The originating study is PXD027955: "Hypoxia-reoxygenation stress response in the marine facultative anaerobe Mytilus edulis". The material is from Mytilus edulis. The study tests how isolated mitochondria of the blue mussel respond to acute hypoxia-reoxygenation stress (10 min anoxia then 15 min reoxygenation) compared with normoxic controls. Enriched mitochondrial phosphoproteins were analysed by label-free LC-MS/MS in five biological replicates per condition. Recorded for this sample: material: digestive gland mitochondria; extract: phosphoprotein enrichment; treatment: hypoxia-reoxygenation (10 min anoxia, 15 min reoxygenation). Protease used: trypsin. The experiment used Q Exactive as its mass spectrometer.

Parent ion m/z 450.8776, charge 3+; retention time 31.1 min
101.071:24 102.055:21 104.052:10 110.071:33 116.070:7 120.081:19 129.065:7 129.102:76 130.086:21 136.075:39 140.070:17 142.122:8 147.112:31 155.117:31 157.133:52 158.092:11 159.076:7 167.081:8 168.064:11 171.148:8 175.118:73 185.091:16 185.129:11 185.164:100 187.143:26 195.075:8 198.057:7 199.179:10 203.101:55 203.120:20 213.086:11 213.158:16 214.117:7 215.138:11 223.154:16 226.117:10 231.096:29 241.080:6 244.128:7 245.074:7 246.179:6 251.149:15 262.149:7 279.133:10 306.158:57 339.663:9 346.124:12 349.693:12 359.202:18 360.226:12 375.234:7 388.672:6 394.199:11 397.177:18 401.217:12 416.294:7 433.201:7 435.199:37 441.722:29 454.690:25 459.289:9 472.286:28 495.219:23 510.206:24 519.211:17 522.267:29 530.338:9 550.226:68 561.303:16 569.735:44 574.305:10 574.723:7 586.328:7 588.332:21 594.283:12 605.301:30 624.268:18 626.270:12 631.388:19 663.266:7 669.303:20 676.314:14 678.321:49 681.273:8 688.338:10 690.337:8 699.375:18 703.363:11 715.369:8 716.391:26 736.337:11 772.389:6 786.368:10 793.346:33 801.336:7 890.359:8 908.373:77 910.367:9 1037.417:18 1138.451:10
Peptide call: VITEDDKDEMR, 99%
Formula: C54H91N15O23S | Calculated monoisotopic mass: 1349.6133 Da | Matched intensity: 37% | Backbone bonds with an ion: 10 of 10 | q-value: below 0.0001 | Taxon: Mytilus edulis | Precursor neutral mass: 1349.611 Da | Order taken from the database: none
What each peak is: 185.164 a2, 908.373 y7, 175.118 y1, 550.226 y4, 306.158 y2, 678.321 y5, 569.735 y9^2+, 435.199 y3, 793.346 y6, 454.690 y7^2+, 510.206 y8-H2O^2+, 102.055 imm. E, 397.177 y6^2+, 1037.417 y8, 519.211 y8^2+, 213.158 b2, 626.270 y10^2+, 346.124 int. TED, 158.092 y1-NH3, 104.052 imm. M, 339.663 y5^2+, 890.359 y7-H2O